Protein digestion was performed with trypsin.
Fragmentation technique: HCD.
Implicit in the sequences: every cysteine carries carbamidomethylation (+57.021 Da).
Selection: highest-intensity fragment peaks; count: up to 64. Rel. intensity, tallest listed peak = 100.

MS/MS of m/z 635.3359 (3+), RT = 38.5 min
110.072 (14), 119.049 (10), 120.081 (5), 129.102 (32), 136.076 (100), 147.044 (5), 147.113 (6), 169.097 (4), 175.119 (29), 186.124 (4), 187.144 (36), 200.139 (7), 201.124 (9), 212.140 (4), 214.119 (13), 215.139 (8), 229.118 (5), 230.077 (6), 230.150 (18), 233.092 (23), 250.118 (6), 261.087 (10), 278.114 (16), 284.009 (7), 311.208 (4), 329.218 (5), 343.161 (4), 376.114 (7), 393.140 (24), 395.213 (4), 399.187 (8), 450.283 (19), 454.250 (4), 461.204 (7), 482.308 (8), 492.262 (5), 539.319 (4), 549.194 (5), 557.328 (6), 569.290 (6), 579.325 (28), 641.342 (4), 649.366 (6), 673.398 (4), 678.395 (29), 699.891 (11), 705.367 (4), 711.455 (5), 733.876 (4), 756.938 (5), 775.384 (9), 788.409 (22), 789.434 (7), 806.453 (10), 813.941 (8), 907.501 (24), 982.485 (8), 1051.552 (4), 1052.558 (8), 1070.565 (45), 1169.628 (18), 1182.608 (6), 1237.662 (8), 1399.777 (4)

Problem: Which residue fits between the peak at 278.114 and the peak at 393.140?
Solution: Peak-to-peak difference 115.026; matches aspartate (D), residue mass 115.027.

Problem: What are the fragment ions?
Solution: 175.12 [y1]; 450.28 [y3]; 579.33 [y4]; 678.40 [y5]; 806.45 [y6]; 907.50 [y7]; 454.25 [y7++]; 1070.57 [y8]; 1169.63 [y9]; 649.37 [y10++]; 699.89 [y11++]; 813.94 [y13++]; 278.11 [b2]; 393.14 [b3]; 395.21 [y6-NH3++]; 1052.56 [y8-H2O]; 261.09 [b2-NH3]; 376.11 [b3-NH3]; 250.12 [a2]; 187.14 [internal-IT-CO]; 201.12 [internal-DI-CO]; 212.14 [internal-TK-H2O]; 215.14 [internal-IT]; 229.12 [internal-DI]; 230.08 [internal-ND]; 230.15 [internal-TK]; 311.21 [internal-TKV-H2O]; 329.22 [internal-TKV]; 343.16 [internal-NDI]; 120.08 [immonium F]; 136.08 [immonium Y]

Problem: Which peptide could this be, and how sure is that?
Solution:
1. YNDITKVYTQVEFKR, probability 0.99

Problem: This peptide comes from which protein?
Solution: Large ribosomal subunit protein mL40 (MRPL40, Q9NQ50), residues 192 to 206.